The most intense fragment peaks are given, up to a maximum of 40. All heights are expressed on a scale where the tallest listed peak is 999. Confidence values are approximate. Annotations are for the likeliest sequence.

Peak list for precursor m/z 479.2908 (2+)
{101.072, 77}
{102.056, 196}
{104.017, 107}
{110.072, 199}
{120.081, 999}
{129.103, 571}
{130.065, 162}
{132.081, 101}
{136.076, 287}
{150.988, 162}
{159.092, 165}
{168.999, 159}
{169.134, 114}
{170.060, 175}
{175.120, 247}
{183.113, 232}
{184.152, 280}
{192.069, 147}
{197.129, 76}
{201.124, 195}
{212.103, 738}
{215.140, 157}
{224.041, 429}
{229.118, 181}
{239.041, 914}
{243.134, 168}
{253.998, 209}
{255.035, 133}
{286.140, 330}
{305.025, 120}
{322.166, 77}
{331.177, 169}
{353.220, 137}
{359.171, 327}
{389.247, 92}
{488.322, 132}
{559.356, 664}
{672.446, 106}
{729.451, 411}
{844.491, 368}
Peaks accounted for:
389.247,y3 +SLR[Methyl]
488.322,y4 +V
559.356,y5 +A
672.446,y6 +L
729.451,y7 +G
844.491,y8 +D
229.118,b2 +ID
286.140,b3 +G
201.124,a2
Top candidate: IDGLAVSLR[Methyl] [0.35]
Measured neutral mass: 956.567 Da

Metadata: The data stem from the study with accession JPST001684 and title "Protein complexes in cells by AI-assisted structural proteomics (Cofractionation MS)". This sample is of Bacillus subtilis subsp. subtilis str. 168 origin. Recorded for this sample: strain: 168. Digestion protease: trypsin. Spectra were acquired on Q Exactive.